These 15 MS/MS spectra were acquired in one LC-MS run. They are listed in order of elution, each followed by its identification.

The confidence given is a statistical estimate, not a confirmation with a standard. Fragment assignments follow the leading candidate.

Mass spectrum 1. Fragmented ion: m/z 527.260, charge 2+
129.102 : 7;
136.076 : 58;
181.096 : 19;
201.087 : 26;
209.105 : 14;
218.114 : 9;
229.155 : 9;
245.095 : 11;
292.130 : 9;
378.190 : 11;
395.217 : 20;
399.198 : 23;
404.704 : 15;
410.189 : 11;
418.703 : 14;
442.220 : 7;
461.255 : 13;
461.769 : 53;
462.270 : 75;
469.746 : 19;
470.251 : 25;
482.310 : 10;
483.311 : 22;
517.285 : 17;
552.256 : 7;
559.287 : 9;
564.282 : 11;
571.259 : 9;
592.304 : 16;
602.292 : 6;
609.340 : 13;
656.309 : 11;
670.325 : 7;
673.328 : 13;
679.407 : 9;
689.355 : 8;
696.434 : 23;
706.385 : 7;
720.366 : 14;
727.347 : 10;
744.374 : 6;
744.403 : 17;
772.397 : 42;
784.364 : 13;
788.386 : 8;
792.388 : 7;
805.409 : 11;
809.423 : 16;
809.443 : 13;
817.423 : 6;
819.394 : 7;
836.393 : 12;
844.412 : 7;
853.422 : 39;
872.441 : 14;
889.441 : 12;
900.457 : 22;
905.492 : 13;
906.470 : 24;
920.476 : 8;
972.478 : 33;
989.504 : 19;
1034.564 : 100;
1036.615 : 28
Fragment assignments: y2 (218.114) | y7 (809.423) | y8 (906.470) | b2 (245.095) | b5 (559.287) | b6 (673.328) | b7 (836.393) | b7(2+) (418.703) | y2-NH3 (201.087) | y7-NH3 (792.388) | y8-NH3 (889.441) | b2-CH4SO (181.096) | b4-H2O (442.220) | b6-CH4SO (609.340) | b6-NH3 (656.309) | b7-CH4SO (772.397) | b7-NH3(2+) (410.189) | b8-CH4SO (900.457) | imm. Y (136.076)
Assignment: M[Oxidation]PSKVNYQA
Confidence in the match: almost certain
From protein: S-methyl-5'-thioadenosine phosphorylase (MTAP, Q13126)
Location: 68-76
Observed mass: 1052.505 Da
Order taken from the database: S3-V5, Q8-A9

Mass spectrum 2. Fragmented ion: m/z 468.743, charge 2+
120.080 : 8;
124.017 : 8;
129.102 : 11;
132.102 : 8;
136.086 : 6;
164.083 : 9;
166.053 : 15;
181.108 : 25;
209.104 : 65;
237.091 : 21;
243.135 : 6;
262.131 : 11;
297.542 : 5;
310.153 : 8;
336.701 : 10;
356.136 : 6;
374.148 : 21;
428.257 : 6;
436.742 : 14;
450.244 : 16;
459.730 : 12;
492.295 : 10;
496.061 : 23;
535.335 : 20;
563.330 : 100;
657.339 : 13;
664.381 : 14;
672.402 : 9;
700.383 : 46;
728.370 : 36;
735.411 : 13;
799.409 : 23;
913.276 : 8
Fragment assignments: y1 (166.053) | y2 (237.091) | y3 (374.148) | y6 (657.339) | y7 (728.370) | y8 (799.409) | b2 (209.104) | b5 (450.244) | b6 (563.330) | b7 (700.383) | y3-CH4SO (310.153) | y3-H2O (356.136) | y7-CH4SO (664.381) | y8-CH4SO (735.411) | b3-H2O (262.131) | a2 (181.108) | a6 (535.335) | parent-CH4SO(2+) (436.742) | parent-H2O(2+) (459.730)
Assignment: HAAGLLHAM[Oxidation]
Confidence in the match: almost certain
From protein: S phase cyclin A-associated protein in the endoplasmic reticulum (SCAPER, Q9BY12)
Location: 1138-1146
Observed mass: 935.471 Da
Order taken from the database: G4-L5

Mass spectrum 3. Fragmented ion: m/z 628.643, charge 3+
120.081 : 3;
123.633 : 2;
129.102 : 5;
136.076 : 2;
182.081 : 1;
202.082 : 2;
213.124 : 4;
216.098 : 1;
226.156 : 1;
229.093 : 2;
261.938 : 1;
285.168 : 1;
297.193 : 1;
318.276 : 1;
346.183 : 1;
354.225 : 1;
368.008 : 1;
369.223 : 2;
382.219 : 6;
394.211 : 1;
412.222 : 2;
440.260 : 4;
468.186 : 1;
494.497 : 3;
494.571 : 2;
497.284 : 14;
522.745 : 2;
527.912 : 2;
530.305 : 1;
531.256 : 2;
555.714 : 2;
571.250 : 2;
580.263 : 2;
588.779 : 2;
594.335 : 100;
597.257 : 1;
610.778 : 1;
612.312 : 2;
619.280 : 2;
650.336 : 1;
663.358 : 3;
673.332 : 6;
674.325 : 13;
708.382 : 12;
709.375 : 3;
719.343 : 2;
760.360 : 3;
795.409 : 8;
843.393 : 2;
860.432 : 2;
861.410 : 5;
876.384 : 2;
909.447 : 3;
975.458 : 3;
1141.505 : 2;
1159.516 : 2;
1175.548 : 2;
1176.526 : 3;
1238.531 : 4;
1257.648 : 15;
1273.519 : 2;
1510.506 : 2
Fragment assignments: y2 (213.124) | y3 (369.223) | y4 (440.260) | y5 (497.284) | y6 (594.335) | y7 (708.382) | y8 (795.409) | y9 (909.447) | b4 (412.222) | b6 (673.332) | b7 (760.360) | b8 (861.410) | b9 (975.458) | b11 (1176.526) | b11(2+) (588.779) | y7-NH3(2+) (346.183) | b4-H2O (394.211) | b8-H2O (843.393) | b11-NH3 (1159.516) | b11-NH3(2+) (580.263) | b12-NH3 (1273.519) | internal NS (202.082) | internal TN (216.098) | internal PK (226.156) | internal NN (229.093) | internal GAR (285.168) | internal PKA (297.193) | internal PGAR (382.219) | imm. F (120.081)
Assignment: DPKANFSTNNSNPGARPP
Confidence in the match: almost certain
From protein: Activated CDC42 kinase 1 (TNK2, Q07912)
Location: 918-935
Observed mass: 1882.907 Da
Order taken from the database: D1-A4, N5-F6

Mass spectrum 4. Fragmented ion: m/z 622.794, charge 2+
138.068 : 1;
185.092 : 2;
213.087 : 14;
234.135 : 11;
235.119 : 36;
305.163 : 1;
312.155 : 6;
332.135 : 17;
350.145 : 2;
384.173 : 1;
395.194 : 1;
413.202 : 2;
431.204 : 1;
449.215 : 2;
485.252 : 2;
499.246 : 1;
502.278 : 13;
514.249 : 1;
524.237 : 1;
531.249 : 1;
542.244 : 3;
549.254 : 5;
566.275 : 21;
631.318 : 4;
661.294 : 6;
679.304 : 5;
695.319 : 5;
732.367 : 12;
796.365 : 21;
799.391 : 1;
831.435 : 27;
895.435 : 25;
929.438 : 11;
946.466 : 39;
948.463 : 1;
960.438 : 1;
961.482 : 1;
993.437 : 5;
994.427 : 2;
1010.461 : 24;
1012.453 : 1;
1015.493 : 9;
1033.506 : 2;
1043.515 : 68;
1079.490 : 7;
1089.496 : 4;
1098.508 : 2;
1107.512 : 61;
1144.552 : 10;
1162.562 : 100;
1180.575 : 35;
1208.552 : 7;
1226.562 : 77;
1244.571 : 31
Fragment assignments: y4 (566.275) | y5 (695.319) | y6 (796.365) | y7 (895.435) | y8 (1010.461) | y9 (1107.512) | b2 (235.119) | b3 (350.145) | b4 (449.215) | b6 (679.304) | b9 (1079.490) | y2-NH3 (305.163) | y4-CH4SO (502.278) | y4-NH3 (549.254) | y5-CH4SO (631.318) | y6-CH4SO (732.367) | y7-CH4SO (831.435) | y8-CH4SO (946.466) | y8-NH3 (993.437) | y9-CH4SO (1043.515) | y9-H2O (1089.496) | b3-H2O (332.135) | b4-H2O (431.204) | b6-H2O (661.294) | b9-CH4SO (1015.493) | b9-H2O(2+) (531.249) | parent (1244.571) | internal PDV (312.155) | internal PDVT (413.202) | internal PDVTE (542.244)
Assignment: HPDVTEPM[Oxidation]RF
Confidence in the match: almost certain
From protein: Ral GTPase-activating protein subunit alpha-2 (RALGAPA2, Q2PPJ7)
Location: 702-711
Observed mass: 1243.573 Da
Order taken from the database: P7-R9

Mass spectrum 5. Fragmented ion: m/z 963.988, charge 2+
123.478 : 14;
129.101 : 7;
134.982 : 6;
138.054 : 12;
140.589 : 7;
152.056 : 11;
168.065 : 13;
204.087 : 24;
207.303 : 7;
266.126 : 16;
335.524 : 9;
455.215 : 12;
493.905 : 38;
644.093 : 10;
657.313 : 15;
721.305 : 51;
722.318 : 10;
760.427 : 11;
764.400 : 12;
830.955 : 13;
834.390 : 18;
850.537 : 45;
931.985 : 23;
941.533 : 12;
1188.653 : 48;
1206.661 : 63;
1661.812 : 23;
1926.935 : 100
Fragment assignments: y6 (721.305) | y7 (834.390) | y14 (1661.812) | b2 (266.126) | b6 (764.400) | b10 (1206.661) | b10-H2O (1188.653) | parent-CH4SO(2+) (931.985) | internal PELD (455.215)
Assignment: HQKQLESNKIPELDM[Oxidation]T
Confidence in the match: highly likely
From protein: Prosaposin (PSAP, P07602)
Location: 150-165
Observed mass: 1925.961 Da
Order taken from the database: H1-Q2, K3-E6, S7-K9, P11-T16

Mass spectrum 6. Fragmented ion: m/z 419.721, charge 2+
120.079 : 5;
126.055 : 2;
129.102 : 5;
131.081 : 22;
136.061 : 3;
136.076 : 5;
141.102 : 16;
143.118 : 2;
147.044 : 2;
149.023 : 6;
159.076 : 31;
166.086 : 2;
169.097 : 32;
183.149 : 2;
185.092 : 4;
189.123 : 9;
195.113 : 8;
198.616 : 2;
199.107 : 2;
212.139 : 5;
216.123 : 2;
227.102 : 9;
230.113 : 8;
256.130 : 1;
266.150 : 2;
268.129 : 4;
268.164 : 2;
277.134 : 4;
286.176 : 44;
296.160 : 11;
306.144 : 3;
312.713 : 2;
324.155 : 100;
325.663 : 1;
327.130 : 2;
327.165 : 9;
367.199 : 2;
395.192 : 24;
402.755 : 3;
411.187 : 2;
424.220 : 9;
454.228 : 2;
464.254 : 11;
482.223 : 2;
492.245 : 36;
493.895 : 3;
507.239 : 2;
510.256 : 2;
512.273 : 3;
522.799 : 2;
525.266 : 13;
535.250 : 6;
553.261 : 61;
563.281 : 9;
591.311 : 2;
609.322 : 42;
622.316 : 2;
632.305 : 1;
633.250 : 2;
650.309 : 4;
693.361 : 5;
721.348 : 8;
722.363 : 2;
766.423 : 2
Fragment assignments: y2 (189.123) | y3 (286.176) | y5 (512.273) | y6 (609.322) | b2 (159.076) | b3 (230.113) | b4 (327.165) | b5 (424.220) | b6 (553.261) | b7 (650.309) | b8 (721.348) | y3-H2O (268.164) | y6-H2O (591.311) | b6-H2O (535.250) | b7-H2O (632.305) | a2 (131.081) | a6 (525.266) | a7 (622.316) | internal AP-CO (141.102) | internal AP (169.097) | internal PP (195.113) | internal PE-CO (199.107) | internal PE (227.102) | internal APP (266.150) | internal PPE-H2O (306.144) | internal PPE (324.155) | internal APPE (395.192) | internal PPEPA (492.245)
Assignment: SAAPPEPAV
Confidence in the match: almost certain
From protein: Zinc finger protein 296 (ZNF296, Q8WUU4)
Location: 300-308
Observed mass: 837.427 Da
Order taken from the database: S1-A2

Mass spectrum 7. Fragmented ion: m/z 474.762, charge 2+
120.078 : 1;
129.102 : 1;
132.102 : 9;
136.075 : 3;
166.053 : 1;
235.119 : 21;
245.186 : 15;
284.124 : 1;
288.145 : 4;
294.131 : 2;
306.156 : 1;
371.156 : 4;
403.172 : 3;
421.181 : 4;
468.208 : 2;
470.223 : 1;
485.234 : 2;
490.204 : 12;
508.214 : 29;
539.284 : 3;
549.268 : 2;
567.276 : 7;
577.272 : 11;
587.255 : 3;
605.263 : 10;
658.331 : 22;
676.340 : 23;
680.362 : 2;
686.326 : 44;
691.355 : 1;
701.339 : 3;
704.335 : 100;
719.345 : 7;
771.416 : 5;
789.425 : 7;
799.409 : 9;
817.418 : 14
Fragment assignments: y1 (132.102) | y2 (245.186) | b2 (235.119) | b3 (306.156) | b4 (421.181) | b5 (508.214) | b6 (605.263) | b7 (704.335) | b8 (817.418) | b3-H2O (288.145) | b4-H2O (403.172) | b5-H2O (490.204) | b6-H2O (587.255) | b6-H2O(2+) (294.131) | b7-H2O (686.326) | b8-H2O (799.409) | a6 (577.272) | a7 (676.340) | a8 (789.425) | internal PAD (284.124) | internal PADS (371.156) | internal PADSP (468.208) | internal PADSPV (567.276)
Assignment: HPADSPVIL
Confidence in the match: almost certain
From protein: Serine/threonine-protein kinase 11-interacting protein (STK11IP, Q8N1F8)
Location: 65-73
Observed mass: 947.509 Da
Order taken from the database: H1-P2

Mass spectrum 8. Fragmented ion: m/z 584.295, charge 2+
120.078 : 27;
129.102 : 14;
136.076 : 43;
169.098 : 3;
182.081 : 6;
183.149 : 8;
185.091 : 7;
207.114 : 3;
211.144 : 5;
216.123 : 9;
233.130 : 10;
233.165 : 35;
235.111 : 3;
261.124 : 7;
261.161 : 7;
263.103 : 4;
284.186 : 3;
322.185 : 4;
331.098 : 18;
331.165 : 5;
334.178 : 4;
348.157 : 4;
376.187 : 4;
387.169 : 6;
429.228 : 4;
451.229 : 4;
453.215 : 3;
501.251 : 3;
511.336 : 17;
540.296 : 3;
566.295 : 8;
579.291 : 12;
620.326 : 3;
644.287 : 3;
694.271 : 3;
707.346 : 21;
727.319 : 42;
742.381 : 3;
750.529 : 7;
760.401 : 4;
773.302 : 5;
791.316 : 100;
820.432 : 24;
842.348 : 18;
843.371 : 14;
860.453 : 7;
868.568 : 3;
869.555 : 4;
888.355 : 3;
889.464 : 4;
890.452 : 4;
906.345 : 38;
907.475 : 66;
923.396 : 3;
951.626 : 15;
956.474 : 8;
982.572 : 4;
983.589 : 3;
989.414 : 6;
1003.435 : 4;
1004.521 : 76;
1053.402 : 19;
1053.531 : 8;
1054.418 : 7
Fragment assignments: y2 (322.185) | y3 (451.229) | y4 (579.291) | y5 (707.346) | y6 (820.432) | y7 (907.475) | y8 (1004.521) | b2 (261.124) | b3 (348.157) | y7-H2O (889.464) | y7-NH3 (890.452) | a2 (233.130) | imm. F (120.078) | imm. Y (136.076)
Assignment: YPSLQQERF
Confidence in the match: almost certain
From protein: Small RNA 2'-O-methyltransferase (HENMT1, Q5T8I9)
Location: 258-266
Observed mass: 1166.575 Da
Order taken from the database: R8-F9

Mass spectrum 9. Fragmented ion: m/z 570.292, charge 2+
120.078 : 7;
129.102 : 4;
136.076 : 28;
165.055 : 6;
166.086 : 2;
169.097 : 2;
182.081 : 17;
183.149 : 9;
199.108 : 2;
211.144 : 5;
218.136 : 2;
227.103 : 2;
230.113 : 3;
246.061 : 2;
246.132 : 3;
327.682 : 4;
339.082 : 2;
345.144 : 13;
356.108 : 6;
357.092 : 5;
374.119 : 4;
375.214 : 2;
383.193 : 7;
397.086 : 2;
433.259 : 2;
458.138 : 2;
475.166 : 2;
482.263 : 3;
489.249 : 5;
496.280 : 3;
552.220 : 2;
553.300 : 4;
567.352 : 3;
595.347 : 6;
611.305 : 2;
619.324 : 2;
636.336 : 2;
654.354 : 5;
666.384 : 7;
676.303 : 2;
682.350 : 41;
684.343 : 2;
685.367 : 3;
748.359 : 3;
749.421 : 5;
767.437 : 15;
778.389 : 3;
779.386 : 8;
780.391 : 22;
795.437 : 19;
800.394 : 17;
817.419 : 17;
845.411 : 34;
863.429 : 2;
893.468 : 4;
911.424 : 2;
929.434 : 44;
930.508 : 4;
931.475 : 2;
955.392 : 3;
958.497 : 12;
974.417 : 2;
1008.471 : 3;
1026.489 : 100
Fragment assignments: y1 (182.081) | y2 (345.144) | y5 (685.367) | y6 (800.394) | y7 (929.434) | y8 (1026.489) | b2 (211.144) | b6 (682.350) | b7 (795.437) | b8 (958.497) | y7-H2O (911.424) | y8-H2O (1008.471) | a2 (183.149) | a6 (654.354) | a7 (767.437) | a8 (930.508) | internal PE-CO (199.108) | internal PE (227.103) | imm. Y (136.076)
Assignment: LPEDRALYY
Confidence in the match: almost certain
From protein: Mitogen-activated protein kinase kinase kinase 14 (MAP3K14, Q99558)
Location: 487-495
Observed mass: 1138.569 Da
Order taken from the database: R5-A6

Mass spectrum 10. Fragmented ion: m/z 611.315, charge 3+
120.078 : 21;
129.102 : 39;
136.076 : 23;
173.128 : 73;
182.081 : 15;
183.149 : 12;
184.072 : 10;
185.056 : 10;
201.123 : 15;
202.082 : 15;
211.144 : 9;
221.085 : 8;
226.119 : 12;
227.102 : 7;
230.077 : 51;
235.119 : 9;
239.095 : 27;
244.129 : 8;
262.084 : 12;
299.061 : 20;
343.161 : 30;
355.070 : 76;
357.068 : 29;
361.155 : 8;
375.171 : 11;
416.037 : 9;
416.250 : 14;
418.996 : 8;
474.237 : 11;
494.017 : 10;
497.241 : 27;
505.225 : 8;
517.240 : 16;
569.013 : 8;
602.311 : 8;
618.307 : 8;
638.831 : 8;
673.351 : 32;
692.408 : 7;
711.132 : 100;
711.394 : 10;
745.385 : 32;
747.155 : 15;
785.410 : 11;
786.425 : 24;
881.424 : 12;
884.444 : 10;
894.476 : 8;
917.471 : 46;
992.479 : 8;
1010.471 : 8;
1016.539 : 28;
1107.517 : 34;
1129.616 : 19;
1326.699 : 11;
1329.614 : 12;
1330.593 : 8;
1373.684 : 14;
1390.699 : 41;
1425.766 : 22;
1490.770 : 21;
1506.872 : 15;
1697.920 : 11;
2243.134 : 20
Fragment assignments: y4 (505.225) | y5 (618.307) | y8 (917.471) | y9 (1016.539) | y10 (1129.616) | y11(2+) (638.831) | y12 (1390.699) | y13(2+) (745.385) | b2 (230.077) | b3 (343.161) | y12-CH4SO (1326.699) | y12-NH3 (1373.684) | y13-CH4SO (1425.766) | a2 (202.082) | internal VNM[Oxidation] (361.155) | internal NM[Oxidation]L (375.171) | internal IVNM[Oxidation] (474.237)
Assignment: NDIVNM[Oxidation]LVGNKIDKEN
Confidence in the match: almost certain
From protein: Ras-related protein Rab-18 (RAB18, Q9NP72)
Location: 113-128
Observed mass: 1830.923 Da
Order taken from the database: N1-D2, G9-K11, D13-N16

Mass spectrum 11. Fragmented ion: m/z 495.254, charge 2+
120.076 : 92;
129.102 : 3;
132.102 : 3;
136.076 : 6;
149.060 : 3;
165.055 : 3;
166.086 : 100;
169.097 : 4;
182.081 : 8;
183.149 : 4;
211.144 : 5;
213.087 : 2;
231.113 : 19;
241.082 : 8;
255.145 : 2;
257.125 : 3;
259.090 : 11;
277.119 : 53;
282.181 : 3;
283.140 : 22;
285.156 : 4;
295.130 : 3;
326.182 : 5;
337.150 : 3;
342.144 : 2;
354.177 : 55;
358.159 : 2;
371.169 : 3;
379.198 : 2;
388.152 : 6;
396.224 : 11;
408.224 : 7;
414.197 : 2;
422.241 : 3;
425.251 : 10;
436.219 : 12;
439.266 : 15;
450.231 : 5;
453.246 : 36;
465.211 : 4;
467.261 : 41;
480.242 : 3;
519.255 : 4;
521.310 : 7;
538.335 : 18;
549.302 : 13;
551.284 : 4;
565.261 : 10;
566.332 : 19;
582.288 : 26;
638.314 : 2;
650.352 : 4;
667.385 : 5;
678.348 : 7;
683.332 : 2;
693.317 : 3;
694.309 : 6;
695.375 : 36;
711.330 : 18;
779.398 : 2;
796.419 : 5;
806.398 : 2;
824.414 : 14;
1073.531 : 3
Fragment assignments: y1 (166.086) | y2 (295.130) | b2 (211.144) | b3 (282.181) | b4 (396.224) | b5 (467.261) | b6 (566.332) | b7 (695.375) | b8 (824.414) | y2-H2O (277.119) | b4-NH3 (379.198) | b5-NH3 (450.231) | b6-NH3 (549.302) | b7-NH3 (678.348) | b8-H2O (806.398) | a2 (183.149) | a5 (439.266) | a6 (538.335) | a8 (796.419) | internal ANA (257.125) | internal PAN (283.140) | internal NAV (285.156) | internal PANA (354.177) | internal VEE (358.159) | internal NAVE (414.197) | internal PANAV (453.246) | internal PANAVE (582.288)
Assignment: IPANAVEEF
Confidence in the match: almost certain
From protein: Transcription factor TFIIIB component B'' homolog (BDP1, A6H8Y1)
Location: 2293-2301
Observed mass: 988.493 Da
Order taken from the database: I1-P2

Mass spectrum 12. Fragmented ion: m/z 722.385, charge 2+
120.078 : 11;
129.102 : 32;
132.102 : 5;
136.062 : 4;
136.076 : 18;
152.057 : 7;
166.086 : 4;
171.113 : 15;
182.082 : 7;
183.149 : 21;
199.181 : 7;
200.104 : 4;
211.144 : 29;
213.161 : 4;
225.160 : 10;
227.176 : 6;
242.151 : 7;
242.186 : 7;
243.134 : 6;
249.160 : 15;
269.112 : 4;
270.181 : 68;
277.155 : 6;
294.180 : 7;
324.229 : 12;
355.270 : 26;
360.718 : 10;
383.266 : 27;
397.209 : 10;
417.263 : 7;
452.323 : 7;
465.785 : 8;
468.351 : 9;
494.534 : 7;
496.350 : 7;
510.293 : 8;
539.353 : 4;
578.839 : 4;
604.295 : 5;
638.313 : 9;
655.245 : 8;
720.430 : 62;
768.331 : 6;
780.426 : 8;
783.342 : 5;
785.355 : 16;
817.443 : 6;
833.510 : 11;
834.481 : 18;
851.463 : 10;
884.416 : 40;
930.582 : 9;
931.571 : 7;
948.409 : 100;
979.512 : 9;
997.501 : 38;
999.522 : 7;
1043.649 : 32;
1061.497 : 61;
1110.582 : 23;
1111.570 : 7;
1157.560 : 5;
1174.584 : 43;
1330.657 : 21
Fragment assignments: y1 (166.086) | y2 (294.180) | y5 (638.313) | y6 (785.355) | y7 (948.409) | y8 (1061.497) | y9 (1174.584) | y11 (1330.657) | b2 (171.113) | b3 (270.181) | b4 (383.266) | b5 (496.350) | y2-NH3 (277.155) | y6-NH3 (768.331) | y7-CH4SO (884.416) | y8-CH4SO (997.501) | y9-CH4SO (1110.582) | y9-NH3 (1157.560) | a3 (242.186) | a4 (355.270) | a5 (468.351) | internal LI-CO (199.181) | internal VL (213.161) | internal LI (227.176) | imm. F (120.078) | imm. Y (136.076)
Assignment: IGVLIYM[Oxidation]DQTKF
Confidence in the match: almost certain
From protein: Transferrin receptor protein 1 (TFRC, P02786)
Location: 277-288
Observed mass: 1442.755 Da
Order taken from the database: D8-T10

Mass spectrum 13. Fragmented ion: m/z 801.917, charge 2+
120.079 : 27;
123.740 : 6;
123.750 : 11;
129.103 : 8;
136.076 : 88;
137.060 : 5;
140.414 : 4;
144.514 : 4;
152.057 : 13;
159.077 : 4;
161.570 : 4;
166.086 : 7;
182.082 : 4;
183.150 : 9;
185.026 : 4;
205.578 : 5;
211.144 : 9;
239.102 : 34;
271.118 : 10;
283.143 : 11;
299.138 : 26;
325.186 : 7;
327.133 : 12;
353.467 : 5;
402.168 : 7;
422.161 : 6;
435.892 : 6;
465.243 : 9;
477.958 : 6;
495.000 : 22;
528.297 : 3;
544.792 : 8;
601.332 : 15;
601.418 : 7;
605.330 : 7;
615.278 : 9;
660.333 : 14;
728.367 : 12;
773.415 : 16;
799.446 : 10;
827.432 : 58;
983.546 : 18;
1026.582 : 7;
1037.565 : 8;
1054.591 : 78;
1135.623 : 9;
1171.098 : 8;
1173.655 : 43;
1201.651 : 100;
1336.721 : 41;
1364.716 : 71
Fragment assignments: y2 (239.102) | y3 (402.168) | b6 (660.333) | b7 (773.415) | b9 (983.546) | b10 (1054.591) | b11 (1201.651) | b11(2+) (601.332) | b12 (1364.716) | b10-NH3 (1037.565) | a11 (1173.655) | a12 (1336.721) | internal LP-CO (183.150) | internal LP (211.144) | internal YY-CO (299.138) | internal YY (327.133) | imm. F (120.079) | imm. Y (136.076)
Assignment: DSSITRLPLAFYYG
Confidence in the match: highly likely
From protein: Cystine/glutamate transporter (SLC7A11, Q9UPY5)
Location: 229-242
Observed mass: 1601.819 Da
Order taken from the database: D1-R6, P8-L9, Y13-G14

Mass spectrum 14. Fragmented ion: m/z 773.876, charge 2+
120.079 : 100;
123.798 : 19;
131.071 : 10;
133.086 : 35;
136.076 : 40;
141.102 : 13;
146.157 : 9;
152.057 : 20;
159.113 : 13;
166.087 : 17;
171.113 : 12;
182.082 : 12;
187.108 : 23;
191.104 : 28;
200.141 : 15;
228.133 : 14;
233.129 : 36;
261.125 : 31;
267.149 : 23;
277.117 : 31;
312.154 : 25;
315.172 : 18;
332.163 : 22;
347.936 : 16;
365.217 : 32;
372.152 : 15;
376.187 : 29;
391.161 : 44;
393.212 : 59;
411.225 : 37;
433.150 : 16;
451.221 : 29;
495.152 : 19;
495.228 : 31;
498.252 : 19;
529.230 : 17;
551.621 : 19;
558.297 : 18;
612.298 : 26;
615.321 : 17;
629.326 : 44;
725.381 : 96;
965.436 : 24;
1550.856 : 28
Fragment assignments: y2 (191.104) | y4 (451.221) | b3 (312.154) | b4 (411.225) | b5 (498.252) | b6 (612.298) | b7 (725.381) | b4-H2O (393.212) | internal PYA (332.163) | internal QEN (372.152) | imm. Y (136.076)
Assignment: [Gln->pyro-Glu]-QLSVSNLQENPYAT
Confidence in the match: almost certain
From protein: Protein CREG1 (CREG1, O75629)
Location: 111-124
Observed mass: 1545.737 Da
Order taken from the database: Q1-S3, Q8-N10, P11-Y12, A13-T14

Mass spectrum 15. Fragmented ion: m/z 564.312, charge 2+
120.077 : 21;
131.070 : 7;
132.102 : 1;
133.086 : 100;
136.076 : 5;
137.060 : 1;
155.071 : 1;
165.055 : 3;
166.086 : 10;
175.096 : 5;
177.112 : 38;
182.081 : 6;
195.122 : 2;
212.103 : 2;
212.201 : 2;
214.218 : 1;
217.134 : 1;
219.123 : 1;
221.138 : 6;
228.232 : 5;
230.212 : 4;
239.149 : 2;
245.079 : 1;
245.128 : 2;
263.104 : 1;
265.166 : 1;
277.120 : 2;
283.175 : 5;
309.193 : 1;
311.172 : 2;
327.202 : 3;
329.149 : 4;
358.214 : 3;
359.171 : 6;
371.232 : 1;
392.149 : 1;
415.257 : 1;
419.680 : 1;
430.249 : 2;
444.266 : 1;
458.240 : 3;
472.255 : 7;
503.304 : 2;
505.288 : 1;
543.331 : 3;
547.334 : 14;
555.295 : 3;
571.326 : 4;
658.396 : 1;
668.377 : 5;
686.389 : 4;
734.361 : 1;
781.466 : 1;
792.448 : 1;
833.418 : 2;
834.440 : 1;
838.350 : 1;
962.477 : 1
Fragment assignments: y1 (182.081) | y2 (329.149) | b3 (358.214) | b6 (686.389) | b6-H2O (668.377) | b7-H2O (781.466) | a6 (658.396) | parent-H2O(2+) (555.295) | imm. Y (136.076)
Assignment: LPFLNTIFY
Confidence in the match: highly likely
From protein: Endothelin-converting enzyme 1 (ECE1, P42892)
Location: 349-357
Observed mass: 1126.609 Da
Order taken from the database: L1-F3, L4-T6
Probably mixed in: VPNFIFDEF, 2+, precursor 564.28. Ions: y1 (166.086) | b3 (311.172) | b4 (458.240) | b5 (571.326) | b7 (833.418)

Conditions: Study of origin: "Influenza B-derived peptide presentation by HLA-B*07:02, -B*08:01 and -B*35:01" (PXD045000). The sample was sourced from Homo sapiens. The study identifies influenza B virus peptides presented by HLA-B*07:02, -B*08:01 and -B*35:01, using C1R B-lymphoblastoid cells transfected with each allele, infected with influenza B or left uninfected, and profiling HLA class I immunopeptidomes. This deposit holds the uninfected C1R.B*07:02 and C1R.B*35:01 samples, each split into 9 peptide fraction pools. The sample: strain: C1R.B*35:01; material: B-lymphoblastoid cells; genotype: transfected with HLA-B*35:01; treatment: uninfected; extract: HLA class I peptides immunopurified with W6/32 antibody; fraction: pool 8. No protease digestion was performed before the peptides were measured. Data were collected on Q Exactive.